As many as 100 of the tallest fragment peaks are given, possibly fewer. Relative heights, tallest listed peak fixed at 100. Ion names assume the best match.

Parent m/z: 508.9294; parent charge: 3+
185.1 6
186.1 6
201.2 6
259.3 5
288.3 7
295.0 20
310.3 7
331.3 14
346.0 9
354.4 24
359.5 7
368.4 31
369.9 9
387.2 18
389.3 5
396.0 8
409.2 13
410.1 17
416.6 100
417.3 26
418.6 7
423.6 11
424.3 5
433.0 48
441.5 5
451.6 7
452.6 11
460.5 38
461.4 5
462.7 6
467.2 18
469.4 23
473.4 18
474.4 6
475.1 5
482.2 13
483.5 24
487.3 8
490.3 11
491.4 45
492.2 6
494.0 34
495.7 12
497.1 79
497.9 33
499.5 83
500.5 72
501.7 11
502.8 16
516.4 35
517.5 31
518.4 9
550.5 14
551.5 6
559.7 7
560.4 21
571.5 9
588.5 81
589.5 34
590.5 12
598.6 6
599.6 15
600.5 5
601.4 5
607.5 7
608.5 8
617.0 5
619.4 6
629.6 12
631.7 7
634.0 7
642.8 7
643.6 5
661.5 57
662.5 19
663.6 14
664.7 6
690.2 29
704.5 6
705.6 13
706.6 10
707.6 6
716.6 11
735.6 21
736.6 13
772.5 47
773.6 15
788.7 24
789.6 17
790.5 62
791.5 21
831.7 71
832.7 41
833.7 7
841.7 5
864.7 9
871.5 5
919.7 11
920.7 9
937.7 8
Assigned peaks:
- y2+, 310.3
- y3+, 473.4
- y4+, 560.4
- y5+, 661.5
- y6+, 790.5
- y6++, 396.0
- y7+, 937.7
- y7++, 469.4
- b3+, 389.3
- b5+, 588.5
- b5++, 295.0
- b6+, 735.6
- b6++, 368.4
- b7+, 864.7
- b7++, 433.0
- b8++, 483.5
- b10++, 608.5
- b5-NH3+, 571.5
- b10-H2O++, 599.6
- b11++ or y11-H2O++, 690.2
- y3+ 13C, 474.4
- b5+ 13C, 589.5
- y5+ 13C, 662.5
- b6+ 13C, 736.6
- y6+ 13C, 791.5
Peptide call: KIFQAFETSYYK - confident
Molecular formula: C74H105N15O20
Theoretical neutral mass: 1523.7660 Da
Precursor mass error: +0.2 ppm
Share of listed intensity explained: 31%
Source protein: ATP synthase delta chain, chloroplastic (SELMODRAFT_159770, D8SZW1)
Protein positions: 151-162
Protein's organism: Selaginella moellendorffii

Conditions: The sample originates from Selaginella moellendorffii. Conditions of this sample: run type: fraction series; material: green tissue; extract: native protein extract, size exclusion chromatography; fraction: SEC fraction 04. The digest was prepared with trypsin. Mass spectrometer used: Orbitrap Fusion Lumos. Fragments were measured at unit resolution, so match them within 0.5 m/z.